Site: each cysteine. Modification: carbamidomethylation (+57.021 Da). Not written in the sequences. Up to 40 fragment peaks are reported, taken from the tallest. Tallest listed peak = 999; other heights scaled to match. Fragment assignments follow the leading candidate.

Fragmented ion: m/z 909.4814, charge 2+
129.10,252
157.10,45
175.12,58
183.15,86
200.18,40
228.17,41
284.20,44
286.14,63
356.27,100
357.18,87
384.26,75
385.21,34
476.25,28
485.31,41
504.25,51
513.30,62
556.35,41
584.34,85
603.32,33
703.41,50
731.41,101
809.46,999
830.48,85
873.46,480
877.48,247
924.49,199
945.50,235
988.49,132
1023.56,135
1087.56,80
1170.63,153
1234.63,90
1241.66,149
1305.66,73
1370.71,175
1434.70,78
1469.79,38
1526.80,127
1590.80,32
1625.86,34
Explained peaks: 175.12 [y1], 200.18 [a2], 228.17 [b2], 286.14 [int(GVE)], 356.27 [a4], 357.18 [int(GVEA)], 384.26 [b4], 385.21 [int(VGVE)], 485.31 [a5], 513.30 [b5], 556.35 [a6], 584.34 [b6], 703.41 [a7], 731.41 [b7], 809.46 [y8-CH4SO], 830.48 [b8], 873.46 [y8], 877.48 [precursor-CH4SO^2], 924.49 [y9-CH4SO], 945.50 [b9], 988.49 [y9], 1023.56 [y10-CH4SO], 1087.56 [y10], 1170.63 [b12], 1234.63 [y11], 1241.66 [y12-CH4SO], 1305.66 [y12], 1370.71 [y13-CH4SO], 1434.70 [y13], 1526.80 [y15-CH4SO], 1590.80 [y15], 1625.86 [y16-CH4SO]
Sequence: KVGVEAFVDPAGNVIM(+15.99)R
How sure: toss-up
Also possible: KVGVEAFVDPAGNIVM(+15.99)R, toss-up
Measured neutral mass: 1816.948 Da

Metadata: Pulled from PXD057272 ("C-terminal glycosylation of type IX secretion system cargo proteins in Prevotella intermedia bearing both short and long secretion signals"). The sample analysed here came from Prevotella intermedia ATCC 25611 = DSM 20706. Sample details: strain: ATCC 25611; medium: brain-heart infusion and tryptic soy broth with hemin, vitamin K and cysteine; time: 24 h growth. The digestion used trypsin. MS/MS acquired on Orbitrap Fusion Lumos.